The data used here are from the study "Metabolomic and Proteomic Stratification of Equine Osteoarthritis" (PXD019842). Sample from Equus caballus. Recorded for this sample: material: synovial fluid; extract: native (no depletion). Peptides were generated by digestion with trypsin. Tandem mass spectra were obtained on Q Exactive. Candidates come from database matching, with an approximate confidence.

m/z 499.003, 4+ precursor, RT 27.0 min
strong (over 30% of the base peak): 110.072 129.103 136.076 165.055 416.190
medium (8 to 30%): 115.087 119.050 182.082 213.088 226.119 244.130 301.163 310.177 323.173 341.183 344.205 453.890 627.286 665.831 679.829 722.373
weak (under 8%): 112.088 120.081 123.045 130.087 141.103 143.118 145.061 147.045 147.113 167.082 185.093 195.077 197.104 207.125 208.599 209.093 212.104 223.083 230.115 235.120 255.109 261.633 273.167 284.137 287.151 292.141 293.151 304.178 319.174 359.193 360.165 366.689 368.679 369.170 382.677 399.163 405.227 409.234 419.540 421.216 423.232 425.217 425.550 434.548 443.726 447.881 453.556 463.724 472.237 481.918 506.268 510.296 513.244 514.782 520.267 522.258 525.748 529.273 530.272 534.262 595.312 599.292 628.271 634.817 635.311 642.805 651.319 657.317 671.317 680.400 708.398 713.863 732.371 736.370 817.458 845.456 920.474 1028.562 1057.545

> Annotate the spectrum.
m/z 182.082: y1 +Y
m/z 310.177: y2 +K
m/z 522.258: y4 +PD
m/z 261.633: y4^2
m/z 145.061: b2 +SG
m/z 301.163: b3 +R
m/z 416.190: b4 +D
m/z 208.599: b4^2
m/z 513.244: b5 +P
m/z 627.286: b6 +N
m/z 382.677: b7^2 +H
m/z 534.262: b9^2 +FR
m/z 651.319: b11^2 +PH
m/z 434.548: b11^3
m/z 679.829: b12^2 +G
m/z 453.556: b12^3
m/z 736.370: b13^2 +L
m/z 293.151: y2-17
m/z 732.371: y12-17^2
m/z 284.137: b3-17
m/z 399.163: b4-17
m/z 525.748: b9-17^2
m/z 642.805: b11-17^2
m/z 671.317: b12-17^2
m/z 273.167: a3
m/z 599.292: a6
m/z 185.093: DP-28 internal
m/z 207.125: PH-28 internal
m/z 212.104: PN internal
m/z 213.088: DP internal
m/z 235.120: PH internal
m/z 244.130: DK internal
m/z 292.141: PHG internal
m/z 304.178: FR internal
m/z 341.183: PDK internal
m/z 405.227: PHGL internal
m/z 110.072: imm(H)
m/z 112.088: imm(R-17)
m/z 120.081: imm(F)
m/z 136.076: imm(Y)
m/z 453.890: b12^3 isotope

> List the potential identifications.
SGRDPNHFRPHGLPDKY [99%]

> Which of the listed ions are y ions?
y1, y2 and y4.

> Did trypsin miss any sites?
2, after R3 and K16.

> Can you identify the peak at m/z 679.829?
m/z 679.829 represents b12^2, namely the first 12 residues (SGRDPNHFRPHG), charge 2+.